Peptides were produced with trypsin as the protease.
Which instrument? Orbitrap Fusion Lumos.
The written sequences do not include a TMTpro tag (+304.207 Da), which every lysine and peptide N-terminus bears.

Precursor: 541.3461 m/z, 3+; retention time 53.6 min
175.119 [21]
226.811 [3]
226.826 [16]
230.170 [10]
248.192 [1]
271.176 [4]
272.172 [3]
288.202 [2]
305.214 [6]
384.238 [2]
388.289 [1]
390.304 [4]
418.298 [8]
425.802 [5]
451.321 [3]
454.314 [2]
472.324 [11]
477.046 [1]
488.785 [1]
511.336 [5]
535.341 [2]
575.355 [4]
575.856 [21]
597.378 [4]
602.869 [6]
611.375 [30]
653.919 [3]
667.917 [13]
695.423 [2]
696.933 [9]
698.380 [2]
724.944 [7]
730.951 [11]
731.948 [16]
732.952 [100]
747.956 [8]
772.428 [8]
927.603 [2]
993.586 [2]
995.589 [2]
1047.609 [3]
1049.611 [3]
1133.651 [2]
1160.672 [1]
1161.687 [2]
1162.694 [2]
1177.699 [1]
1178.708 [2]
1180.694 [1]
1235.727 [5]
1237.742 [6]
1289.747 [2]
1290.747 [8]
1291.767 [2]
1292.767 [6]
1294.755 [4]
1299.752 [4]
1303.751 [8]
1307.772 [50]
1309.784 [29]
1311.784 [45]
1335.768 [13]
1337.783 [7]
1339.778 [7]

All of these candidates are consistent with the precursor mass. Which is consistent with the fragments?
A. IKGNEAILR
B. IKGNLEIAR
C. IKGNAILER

(A)
b and y ions that find a matching peak: 12 for A, 7 for B and 7 for C.

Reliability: 99%
Fragment ions: y1 = 175.119; y2-17 = 271.176; y2 = 288.202; intact tag = 305.214; a1 = 390.304; b1 = 418.298; b2^2 = 425.802; b3^2 = 454.314; y4 = 472.324; b4^2 = 511.336; prec-18^3 = 535.341; b5^2 = 575.856; y8^2 = 602.869; b6^2 = 611.375; b7^2 = 667.917; y6-17 = 698.380; y7 = 772.428